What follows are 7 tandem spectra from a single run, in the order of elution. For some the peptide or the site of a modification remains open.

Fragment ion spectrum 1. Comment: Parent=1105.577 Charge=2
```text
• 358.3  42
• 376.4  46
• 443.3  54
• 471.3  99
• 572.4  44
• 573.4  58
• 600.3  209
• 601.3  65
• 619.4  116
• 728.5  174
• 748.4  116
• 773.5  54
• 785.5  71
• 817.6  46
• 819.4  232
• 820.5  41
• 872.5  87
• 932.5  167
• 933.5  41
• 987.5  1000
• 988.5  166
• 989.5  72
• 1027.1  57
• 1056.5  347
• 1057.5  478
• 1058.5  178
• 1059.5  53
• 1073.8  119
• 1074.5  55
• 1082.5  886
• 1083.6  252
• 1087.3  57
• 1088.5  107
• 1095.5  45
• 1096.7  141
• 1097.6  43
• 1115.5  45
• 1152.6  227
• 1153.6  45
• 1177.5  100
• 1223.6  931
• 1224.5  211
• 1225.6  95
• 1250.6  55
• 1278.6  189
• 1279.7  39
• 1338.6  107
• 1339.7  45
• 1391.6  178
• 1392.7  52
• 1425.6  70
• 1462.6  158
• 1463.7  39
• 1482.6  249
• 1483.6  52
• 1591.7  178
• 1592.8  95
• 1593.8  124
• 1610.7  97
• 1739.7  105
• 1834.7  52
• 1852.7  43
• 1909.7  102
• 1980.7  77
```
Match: [TMT6plex]-AGLEQGSDAGYLAES[Formyl]QK[TMT6plex] [probable]
PTMs: a TMT 6/10/11-plex tag on the N-terminus, formylation on S15 and a TMT 6/10/11-plex tag on K17
Intensity explained: 68%
Bond coverage: 15 of 16
Residues whose order the peaks leave open: S15-Q16
Peak assignments: b8 = 987.5; y9 = 1223.6; y12 = 1482.6; y5 = 819.4; y8 = 1152.6; y9 iso1 = 1224.5; b4 = 600.3; b11 = 1278.6; b14 = 1591.7; b12 = 1391.6; b9 = 1058.5; b5 = 728.5; y6 = 932.5; b8 iso1 = 988.5; b13 = 1462.6; parent-H2O^2 = 1096.7; y13-NH3 = 1593.8; y4 = 748.4; y3 = 619.4; y10 = 1338.6; y14 = 1739.7; y16 = 1909.7; b3 = 471.3; y13 = 1610.7; b7 = 872.5; b6 = 785.5; y11 = 1425.6; a11 = 1250.6; a3 = 443.3; b9 iso1 = 1059.5; b16 = 1834.7; b12 iso1 = 1392.7; y12 iso1 = 1483.6; y1 = 376.4; y8 iso1 = 1153.6; y7 = 1095.5; b10 = 1115.5; y10 iso1 = 1339.7; a4 = 572.4; y15 = 1852.7; y6 iso1 = 933.5; y5 iso1 = 820.5; b13 iso1 = 1463.7; b11 iso1 = 1279.7

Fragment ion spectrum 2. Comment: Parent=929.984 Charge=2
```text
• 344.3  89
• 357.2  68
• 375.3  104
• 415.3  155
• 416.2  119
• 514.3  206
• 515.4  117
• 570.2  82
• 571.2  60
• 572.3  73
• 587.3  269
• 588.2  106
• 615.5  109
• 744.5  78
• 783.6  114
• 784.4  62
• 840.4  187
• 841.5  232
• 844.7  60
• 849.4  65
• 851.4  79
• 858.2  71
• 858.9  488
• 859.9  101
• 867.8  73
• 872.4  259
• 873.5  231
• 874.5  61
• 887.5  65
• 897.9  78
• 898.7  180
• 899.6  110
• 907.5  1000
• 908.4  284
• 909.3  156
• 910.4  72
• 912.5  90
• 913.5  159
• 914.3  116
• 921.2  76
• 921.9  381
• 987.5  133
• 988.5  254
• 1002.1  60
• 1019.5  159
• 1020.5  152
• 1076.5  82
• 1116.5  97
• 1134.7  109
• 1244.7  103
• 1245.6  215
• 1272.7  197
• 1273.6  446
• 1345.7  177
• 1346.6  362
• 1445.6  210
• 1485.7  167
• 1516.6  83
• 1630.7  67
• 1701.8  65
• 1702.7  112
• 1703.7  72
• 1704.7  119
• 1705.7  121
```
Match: [TMT6plex]-NAVTQEFGPVPDT[Formyl]AR [probable]
PTMs: a TMT 6/10/11-plex tag on the N-terminus and formylation on T13
Intensity explained: 30%
Bond coverage: 10 of 14
Residues whose order the peaks leave open: P9-V10, P11-D12, T13-R15
Peak assignments: parent-NH3^2 = 921.9; y5 = 587.3; b6 = 872.4; b3 = 514.3; b10 = 1272.7; y8 = 840.4; y12 = 1345.7; b7 = 1019.5; b2 = 415.3; y9 = 987.5; b4 = 615.5; y5 iso1 = 588.2; y3 = 375.3; y11 or a10 = 1244.7; y10 = 1116.5; b1 = 344.3; b8 = 1076.5; y5-NH3 = 570.2; parent-H2O^2 = 921.2; y3-H2O = 357.2

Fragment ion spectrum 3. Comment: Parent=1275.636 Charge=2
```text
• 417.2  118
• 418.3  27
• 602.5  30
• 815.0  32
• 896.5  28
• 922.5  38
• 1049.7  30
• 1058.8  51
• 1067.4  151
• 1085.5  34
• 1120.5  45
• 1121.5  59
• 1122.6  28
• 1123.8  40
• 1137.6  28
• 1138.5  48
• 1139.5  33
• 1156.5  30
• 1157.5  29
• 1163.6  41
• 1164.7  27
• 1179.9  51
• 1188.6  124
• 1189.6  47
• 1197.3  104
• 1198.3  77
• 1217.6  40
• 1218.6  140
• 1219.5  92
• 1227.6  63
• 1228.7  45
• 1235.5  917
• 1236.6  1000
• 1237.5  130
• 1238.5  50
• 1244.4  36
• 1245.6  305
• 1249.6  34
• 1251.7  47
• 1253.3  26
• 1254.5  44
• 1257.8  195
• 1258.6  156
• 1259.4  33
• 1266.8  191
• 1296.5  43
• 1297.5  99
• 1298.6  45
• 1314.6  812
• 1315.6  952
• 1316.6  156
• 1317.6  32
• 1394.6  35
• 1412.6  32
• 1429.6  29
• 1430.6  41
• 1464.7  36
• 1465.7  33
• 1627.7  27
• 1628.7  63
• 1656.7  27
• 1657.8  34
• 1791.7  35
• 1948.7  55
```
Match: [TMT6plex]-SREYQLN[Deamidated]DSAAYYLNDLER [possible]; alternatively [TMT6plex]-SREYQ[Deamidated]LNDSAAYYLNDLER [unlikely]
Peak assignments under the best match: b8 = 1236.6; y11 = 1314.6; parent-H2O^2 = 1266.8; y8-H2O or b16^2 = 1067.4; b8-H2O = 1218.6; b8 iso1 = 1237.5; b18^2 = 1188.6; y3 = 417.2; y11-NH3 = 1297.5; b12 = 1628.7; y10 = 1227.6; b7 = 1121.5; y16 = 1948.7; y9-H2O = 1138.5; y10 iso1 = 1228.7; y11-NH3 iso1 = 1298.6; y11-H2O = 1296.5; y7 = 922.5; b10 = 1394.6; b13 = 1791.7; y8 = 1085.5; y14 = 1657.8; b11 = 1465.7; y12-NH3 = 1412.6; y9 = 1156.5; y12 = 1429.6; b7 iso1 = 1122.6; y3 iso1 = 418.3

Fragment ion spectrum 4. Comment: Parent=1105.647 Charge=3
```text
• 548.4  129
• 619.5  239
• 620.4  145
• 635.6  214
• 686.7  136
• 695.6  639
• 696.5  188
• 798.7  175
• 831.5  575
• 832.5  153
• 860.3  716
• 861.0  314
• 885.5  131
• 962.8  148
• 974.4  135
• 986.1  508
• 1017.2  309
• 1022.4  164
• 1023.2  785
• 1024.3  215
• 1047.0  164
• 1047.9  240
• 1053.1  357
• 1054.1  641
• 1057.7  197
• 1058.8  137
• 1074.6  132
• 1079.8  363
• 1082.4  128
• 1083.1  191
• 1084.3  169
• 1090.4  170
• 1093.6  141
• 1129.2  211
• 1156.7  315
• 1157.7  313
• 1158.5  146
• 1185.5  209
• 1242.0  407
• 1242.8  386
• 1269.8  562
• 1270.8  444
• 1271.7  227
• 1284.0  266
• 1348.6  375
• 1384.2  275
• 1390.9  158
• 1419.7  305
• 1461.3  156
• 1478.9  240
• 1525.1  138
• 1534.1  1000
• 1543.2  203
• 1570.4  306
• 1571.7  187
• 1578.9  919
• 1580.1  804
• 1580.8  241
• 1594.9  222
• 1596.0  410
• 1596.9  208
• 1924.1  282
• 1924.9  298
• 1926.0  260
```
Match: no confident match

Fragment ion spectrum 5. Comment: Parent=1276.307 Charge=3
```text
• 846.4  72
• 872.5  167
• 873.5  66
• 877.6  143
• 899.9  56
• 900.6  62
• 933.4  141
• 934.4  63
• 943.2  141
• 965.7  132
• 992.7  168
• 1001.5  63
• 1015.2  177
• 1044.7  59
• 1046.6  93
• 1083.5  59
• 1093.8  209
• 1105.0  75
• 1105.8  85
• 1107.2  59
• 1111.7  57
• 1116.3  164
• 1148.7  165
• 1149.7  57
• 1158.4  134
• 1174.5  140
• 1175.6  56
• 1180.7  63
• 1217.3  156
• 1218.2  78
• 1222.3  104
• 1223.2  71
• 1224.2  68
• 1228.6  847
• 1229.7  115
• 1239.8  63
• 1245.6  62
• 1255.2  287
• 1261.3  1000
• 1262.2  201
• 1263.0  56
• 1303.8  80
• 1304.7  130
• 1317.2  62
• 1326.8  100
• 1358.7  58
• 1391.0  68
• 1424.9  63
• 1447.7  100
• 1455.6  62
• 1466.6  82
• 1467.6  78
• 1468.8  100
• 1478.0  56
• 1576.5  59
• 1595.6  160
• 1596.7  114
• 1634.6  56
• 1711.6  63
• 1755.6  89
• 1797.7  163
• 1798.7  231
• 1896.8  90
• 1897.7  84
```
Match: [TMT6plex]-AK[TMT6plex]VDEFPLC[Nethylmaleimide]GHM[Oxidation]VSDEYEQLSSEALEAAR as its M+3 isotope [likely]
Peak assignments: b17^2 = 1261.3; b7-NH3 = 1228.6; b4 = 872.5; b6 = 1148.7; y16 = 1797.7; y14 = 1595.6; b28^3 = 1217.3; y9 = 933.4; y11 = 1174.5; b7-NH3 iso1 = 1229.7; y14 iso1 = 1596.7; y10 = 1046.6; y17 = 1896.8; y17 iso1 = 1897.7; y13 = 1466.6; y8 = 846.4; b4 iso1 = 873.5; y9 iso1 = 934.4; b5 = 1001.5; b7 = 1245.6; b8 = 1358.7; b6 iso1 = 1149.7; y16^2 = 899.9; y11 iso1 = 1175.6

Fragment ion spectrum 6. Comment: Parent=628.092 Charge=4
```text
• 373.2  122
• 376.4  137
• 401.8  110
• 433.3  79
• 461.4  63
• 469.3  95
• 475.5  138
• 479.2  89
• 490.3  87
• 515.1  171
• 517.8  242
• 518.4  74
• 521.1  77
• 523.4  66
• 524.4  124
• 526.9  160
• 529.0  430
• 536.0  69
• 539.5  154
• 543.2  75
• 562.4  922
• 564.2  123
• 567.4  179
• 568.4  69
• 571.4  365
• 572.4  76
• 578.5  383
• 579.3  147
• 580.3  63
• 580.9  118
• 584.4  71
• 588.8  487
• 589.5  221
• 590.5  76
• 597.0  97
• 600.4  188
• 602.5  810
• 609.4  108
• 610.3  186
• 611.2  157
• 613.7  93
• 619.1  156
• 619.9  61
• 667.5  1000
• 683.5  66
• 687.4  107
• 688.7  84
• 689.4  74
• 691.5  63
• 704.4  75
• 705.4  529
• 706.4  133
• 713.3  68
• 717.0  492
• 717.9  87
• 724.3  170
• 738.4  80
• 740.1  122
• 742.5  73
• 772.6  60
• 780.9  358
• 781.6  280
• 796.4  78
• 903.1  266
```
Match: [TMT6plex]-FLSQPFQVAEVFT[Formyl]GHMGK[TMT6plex] [probable]
PTMs: a TMT 6/10/11-plex tag on the N-terminus, formylation on T13 and a TMT 6/10/11-plex tag on K18
Intensity explained: 37%
Bond coverage: 9 of 17
Residues whose order the peaks leave open: F1-L2, S3-Q4, P5-F6, A9-E10, F12-M16
Peak assignments: y10^2 = 667.5; y14^3 = 602.5; b4 = 705.4; y11^2 = 717.0; y12^2 = 780.9; y14^2 = 903.1; y8^2 = 567.4; y1 = 376.4; b4 iso1 = 706.4; y3 or y13-H2O^3 = 564.2; b4-H2O = 687.4; b2 = 490.3; b11^2 = 738.4; y2 = 433.3

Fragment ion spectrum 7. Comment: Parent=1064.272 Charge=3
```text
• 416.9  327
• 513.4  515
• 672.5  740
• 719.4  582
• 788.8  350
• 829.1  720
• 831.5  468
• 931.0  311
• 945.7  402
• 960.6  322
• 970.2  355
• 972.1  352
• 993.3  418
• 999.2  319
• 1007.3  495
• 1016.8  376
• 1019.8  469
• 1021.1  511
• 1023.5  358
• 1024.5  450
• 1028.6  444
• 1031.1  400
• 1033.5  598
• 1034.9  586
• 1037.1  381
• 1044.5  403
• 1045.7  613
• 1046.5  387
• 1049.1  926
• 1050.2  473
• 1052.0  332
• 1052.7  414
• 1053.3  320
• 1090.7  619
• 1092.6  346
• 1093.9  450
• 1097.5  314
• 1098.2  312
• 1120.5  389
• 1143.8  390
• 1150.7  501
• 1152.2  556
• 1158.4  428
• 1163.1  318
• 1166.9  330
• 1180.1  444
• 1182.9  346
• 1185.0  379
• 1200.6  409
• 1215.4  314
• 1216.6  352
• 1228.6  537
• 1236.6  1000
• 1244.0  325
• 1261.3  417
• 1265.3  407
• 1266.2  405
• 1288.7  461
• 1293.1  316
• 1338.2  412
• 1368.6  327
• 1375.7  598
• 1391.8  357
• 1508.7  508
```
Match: no reliable match

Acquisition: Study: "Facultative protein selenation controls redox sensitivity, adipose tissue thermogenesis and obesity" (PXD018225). Sample origin: Mus musculus. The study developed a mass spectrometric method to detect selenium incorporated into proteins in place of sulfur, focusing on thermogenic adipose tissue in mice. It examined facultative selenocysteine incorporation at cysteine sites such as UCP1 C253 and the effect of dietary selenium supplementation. The protease here was trypsin. Measured on LTQ Orbitrap Velos (CID). MS2 resolution: low (0.5 m/z tolerance).